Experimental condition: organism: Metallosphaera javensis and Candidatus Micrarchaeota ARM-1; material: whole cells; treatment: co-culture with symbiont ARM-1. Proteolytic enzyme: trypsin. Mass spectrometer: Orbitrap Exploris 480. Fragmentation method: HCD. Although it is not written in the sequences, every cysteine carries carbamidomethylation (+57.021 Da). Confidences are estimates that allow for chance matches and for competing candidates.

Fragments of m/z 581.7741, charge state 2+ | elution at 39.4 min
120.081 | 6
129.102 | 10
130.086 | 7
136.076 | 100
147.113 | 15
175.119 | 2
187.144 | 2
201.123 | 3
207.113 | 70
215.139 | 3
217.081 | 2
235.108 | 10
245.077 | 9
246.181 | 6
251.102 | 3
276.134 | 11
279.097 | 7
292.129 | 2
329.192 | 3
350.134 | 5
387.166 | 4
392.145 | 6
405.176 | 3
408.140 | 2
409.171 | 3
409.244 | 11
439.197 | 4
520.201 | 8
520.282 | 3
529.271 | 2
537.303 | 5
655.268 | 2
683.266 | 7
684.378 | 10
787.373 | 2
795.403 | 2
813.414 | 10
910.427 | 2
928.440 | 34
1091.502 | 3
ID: AYDEFQYVK, probability 99%
Modified residues: none
Calculated monoisotopic mass: 1161.5342 Da
Precursor mass error: -0.5 ppm
Explained intensity: 90%
Backbone bonds with an ion: 7 of 8
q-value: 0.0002
Observed mass: 1161.534 Da
Order taken from the database: E4-F5
Ions assigned:
120.081 | 6 (immonium F)
129.102 | 10 (y1-H2O+)
130.086 | 7 (y1-NH3+)
136.076 | 100 (immonium Y)
147.113 | 15 (y1+)
175.119 | 2 (?)
187.144 | 2 (?)
201.123 | 3 (?)
207.113 | 70 (a2+)
215.139 | 3 (?)
217.081 | 2 (internal DE-CO)
235.108 | 10 (b2+)
245.077 | 9 (internal DE)
246.181 | 6 (y2+)
251.102 | 3 (internal YD-CO)
276.134 | 11 (internal FQ)
279.097 | 7 (internal YD)
292.129 | 2 (internal QY)
329.192 | 3 (?)
350.134 | 5 (b3+)
387.166 | 4 (internal EFQ-H2O)
392.145 | 6 (internal DEF)
405.176 | 3 (internal EFQ)
408.140 | 2 (internal YDE)
409.171 | 3 (?)
409.244 | 11 (y3+)
439.197 | 4 (internal FQY)
520.201 | 8 (internal DEFQ)
520.282 | 3 (?)
529.271 | 2 (?)
537.303 | 5 (y4+)
655.268 | 2 (?)
683.266 | 7 (?)
684.378 | 10 (?)
787.373 | 2 (?)
795.403 | 2 (y6-H2O+)
813.414 | 10 (y6+)
910.427 | 2 (y7-H2O+)
928.440 | 34 (y7+)
1091.502 | 3 (y8+)